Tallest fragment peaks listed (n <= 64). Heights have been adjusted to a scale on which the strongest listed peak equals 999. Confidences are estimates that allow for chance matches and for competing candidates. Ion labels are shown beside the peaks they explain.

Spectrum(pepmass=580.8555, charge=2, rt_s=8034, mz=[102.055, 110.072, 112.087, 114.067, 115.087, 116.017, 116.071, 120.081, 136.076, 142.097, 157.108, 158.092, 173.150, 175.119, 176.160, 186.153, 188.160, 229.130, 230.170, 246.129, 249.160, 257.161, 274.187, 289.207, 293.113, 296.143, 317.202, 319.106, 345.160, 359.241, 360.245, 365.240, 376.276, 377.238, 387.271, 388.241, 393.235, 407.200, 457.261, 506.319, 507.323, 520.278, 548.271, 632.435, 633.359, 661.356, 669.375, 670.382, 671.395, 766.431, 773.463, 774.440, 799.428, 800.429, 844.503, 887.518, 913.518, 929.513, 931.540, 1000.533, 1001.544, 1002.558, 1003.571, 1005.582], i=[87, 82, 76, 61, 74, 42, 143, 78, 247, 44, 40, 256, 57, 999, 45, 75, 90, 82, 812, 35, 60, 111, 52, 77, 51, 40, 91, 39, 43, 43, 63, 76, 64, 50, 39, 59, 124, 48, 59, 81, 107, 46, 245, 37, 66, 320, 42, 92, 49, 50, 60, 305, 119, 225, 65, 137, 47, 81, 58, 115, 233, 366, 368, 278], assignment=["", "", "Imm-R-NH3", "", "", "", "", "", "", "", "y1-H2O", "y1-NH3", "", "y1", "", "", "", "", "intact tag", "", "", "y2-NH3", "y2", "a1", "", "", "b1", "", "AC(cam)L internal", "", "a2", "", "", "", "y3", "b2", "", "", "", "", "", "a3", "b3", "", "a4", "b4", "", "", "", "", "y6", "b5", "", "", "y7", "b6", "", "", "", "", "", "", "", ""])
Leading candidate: (tmt)-SAC(cam)LLLVR
Confidence: 99%
Runners-up: none in contention
Formula: C48[13C]4H94N13[15N]O13S
Bond coverage: 7 of 7
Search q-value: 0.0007
From protein: Angiotensinogen (AGT, A0A8C0NFU3)
Location: 392-399
Taxon: Canis lupus
Measured neutral mass: 1159.696 Da
Order not fixed by the main ion series: none

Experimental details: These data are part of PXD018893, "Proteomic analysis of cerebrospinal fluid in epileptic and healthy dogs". The biological source of the sample is Canis lupus familiaris. Experimental condition: material: cerebrospinal fluid. Proteins were proteolysed with trypsin. Tandem mass spectra were obtained on Q Exactive Plus.